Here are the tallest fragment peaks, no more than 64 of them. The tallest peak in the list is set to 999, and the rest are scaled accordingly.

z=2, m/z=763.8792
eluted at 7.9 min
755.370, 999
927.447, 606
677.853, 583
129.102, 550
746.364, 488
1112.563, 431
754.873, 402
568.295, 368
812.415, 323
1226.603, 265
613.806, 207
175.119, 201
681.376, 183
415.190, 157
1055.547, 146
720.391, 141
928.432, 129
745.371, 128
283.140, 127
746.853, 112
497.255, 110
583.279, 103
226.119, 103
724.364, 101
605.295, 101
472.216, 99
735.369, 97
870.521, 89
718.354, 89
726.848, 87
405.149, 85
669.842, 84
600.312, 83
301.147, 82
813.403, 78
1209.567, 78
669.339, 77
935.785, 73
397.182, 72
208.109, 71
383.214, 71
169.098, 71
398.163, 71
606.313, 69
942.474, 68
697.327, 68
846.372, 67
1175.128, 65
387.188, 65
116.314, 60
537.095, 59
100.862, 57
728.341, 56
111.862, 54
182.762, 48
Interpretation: GDKNGKDMLANHAR
Estimated confidence: very strong
Modified residues: none | Error: +1.2 ppm | Intensity explained: 69% | Backbone bonds with an ion: 12 of 13 | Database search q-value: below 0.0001 | Source protein: Uncharacterized protein (Amuc_2112, B2UPP3) | Location: 763-776 | Taxon: Akkermansia muciniphila | Order not shown by the fragments: H12-A13
Marked peaks: 175.119 [y1]; 283.140 [b3-H2O]; 301.147 [b3]; 383.214 [y3]; 397.182 [b4-H2O]; 398.163 [b4-NH3]; 415.190 [b4]; 472.216 [b5]; 497.255 [y4]; 568.295 [y5]; 583.279 [b6-NH3]; 600.312 [b6]; 605.295 [y11-NH3++]; 613.806 [y11++]; 669.339 [y12-NH3++]; 669.842 [y12-NH3++ M+1]; 677.853 [y12++]; 681.376 [y6]; 697.327 [b7-H2O]; 726.848 [y13-NH3++]; 735.369 [y13++]; 754.873 [precursor-H2O++]; 755.370 [precursor-NH3++]; 812.415 [y7]; 846.372 [b8]; 927.447 [y8]; 1055.547 [y9]; 1112.563 [y10]; 1209.567 [y11-NH3]; 1226.603 [y11]

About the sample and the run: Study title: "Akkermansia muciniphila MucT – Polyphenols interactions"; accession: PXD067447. Organism: Akkermansia muciniphila ATCC BAA-835. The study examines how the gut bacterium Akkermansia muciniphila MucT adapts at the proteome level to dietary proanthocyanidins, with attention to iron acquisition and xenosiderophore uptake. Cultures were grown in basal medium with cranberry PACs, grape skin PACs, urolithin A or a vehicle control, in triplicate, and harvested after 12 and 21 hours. Proteins were cut into peptides with trypsin. Setup: Orbitrap Exploris 480, HCD.